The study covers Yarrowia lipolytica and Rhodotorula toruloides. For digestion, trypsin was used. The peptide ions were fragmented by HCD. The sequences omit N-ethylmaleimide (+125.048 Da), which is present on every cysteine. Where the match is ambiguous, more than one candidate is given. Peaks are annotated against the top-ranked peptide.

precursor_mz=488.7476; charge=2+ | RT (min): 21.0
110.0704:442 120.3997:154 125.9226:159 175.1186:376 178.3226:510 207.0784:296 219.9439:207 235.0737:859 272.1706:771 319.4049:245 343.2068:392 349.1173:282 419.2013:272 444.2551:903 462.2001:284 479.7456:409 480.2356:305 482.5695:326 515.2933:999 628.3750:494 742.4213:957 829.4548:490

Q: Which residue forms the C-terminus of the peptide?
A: Arginine, symbol R.

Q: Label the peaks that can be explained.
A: y1 175.1186 | y2 272.1706 | y3 343.2068 | y4 444.2551 | y5 515.2933 | y6 628.3750 | y7 742.4213 | y8 829.4548 | b2 235.0737 | b3 349.1173 | b4 462.2001 | a2 207.0784 | precursor-H2O++ 479.7456 | precursor-NH3++ 480.2356

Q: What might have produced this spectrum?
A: M(ox)SNLATAPR - confident, 99%

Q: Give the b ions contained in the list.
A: b2, b3 and b4.

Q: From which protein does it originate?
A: Adenosylmethionine-8-amino-7-oxononanoate aminotransferase (Rt10032_c20g6275, A0A511KPF7, Rhodotorula toruloides), residues 256 to 264 (other genes whose proteins hold it: 2).

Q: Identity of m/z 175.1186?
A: For m/z 175.1186, the assignment is y1: the last residue (R), charge 1+.